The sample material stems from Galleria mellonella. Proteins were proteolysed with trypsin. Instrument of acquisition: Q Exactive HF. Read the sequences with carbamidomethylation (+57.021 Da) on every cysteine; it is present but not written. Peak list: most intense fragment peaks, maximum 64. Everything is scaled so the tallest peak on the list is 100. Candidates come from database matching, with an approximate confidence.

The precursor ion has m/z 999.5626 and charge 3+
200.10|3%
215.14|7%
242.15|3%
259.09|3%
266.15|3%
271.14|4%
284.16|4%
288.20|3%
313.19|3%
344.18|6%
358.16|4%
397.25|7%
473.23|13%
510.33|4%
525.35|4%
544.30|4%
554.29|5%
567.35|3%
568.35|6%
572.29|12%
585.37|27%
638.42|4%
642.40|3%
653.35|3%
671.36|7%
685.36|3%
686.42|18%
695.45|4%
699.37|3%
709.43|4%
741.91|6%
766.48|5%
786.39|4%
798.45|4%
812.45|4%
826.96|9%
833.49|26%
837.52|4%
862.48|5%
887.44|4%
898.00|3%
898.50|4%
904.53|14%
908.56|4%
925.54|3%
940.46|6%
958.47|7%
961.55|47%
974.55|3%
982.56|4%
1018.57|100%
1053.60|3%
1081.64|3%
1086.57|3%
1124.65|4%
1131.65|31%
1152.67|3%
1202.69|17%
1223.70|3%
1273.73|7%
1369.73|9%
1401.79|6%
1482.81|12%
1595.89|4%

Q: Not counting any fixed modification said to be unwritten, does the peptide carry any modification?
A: No modifications to list.

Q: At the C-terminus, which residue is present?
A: R, arginine.

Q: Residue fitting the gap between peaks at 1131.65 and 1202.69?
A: With a residue mass of 71.04, alanine (A) matches the gap of 71.04.

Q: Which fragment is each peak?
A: 288.20 [y2], 585.37 [y5], 686.42 [y6], 833.49 [y7], 904.53 [y8], 961.55 [y9], 1018.57 [y10], 1131.65 [y11], 1202.69 [y12], 1273.73 [y13], 1401.79 [y15], 215.14 [b2], 344.18 [b3], 473.23 [b4], 572.29 [b5], 671.36 [b6], 786.39 [b7], 887.44 [b8], 958.47 [b9], 1086.57 [b10], 1369.73 [b13], 685.36 [b13^2], 1482.81 [b14], 741.91 [b14^2], 1595.89 [b15], 798.45 [b15^2], 826.96 [b16^2], 862.48 [b17^2], 898.00 [b18^2], 568.35 [y5-NH3], 554.29 [b5-H2O], 653.35 [b6-H2O], 940.46 [b9-H2O], 544.30 [a5], 200.10 [int. GAA], 242.15 [int. IGA], 259.09 [int. EE], 266.15 [int. PSV-H2O], 271.14 [int. GAAA], 284.16 [int. PSV], 313.19 [int. KPS], 358.16 [int. EEV], 397.25 [int. PSVL], 510.33 [int. PSVLI], 567.35 [int. PSVLIG], 898.50 [b18^2 iso1]

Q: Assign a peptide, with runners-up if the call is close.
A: TLEEVVDTAKPSVLIGAAAIGGAFTPSILR
Estimated confidence: 0.99

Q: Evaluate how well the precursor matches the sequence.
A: The expected m/z is 999.5604, making the error +2.2 ppm.

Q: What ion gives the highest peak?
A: The peak at m/z 1018.57 comes from y10, that is, the last 10 residues (GGAFTPSILR), charge 1+.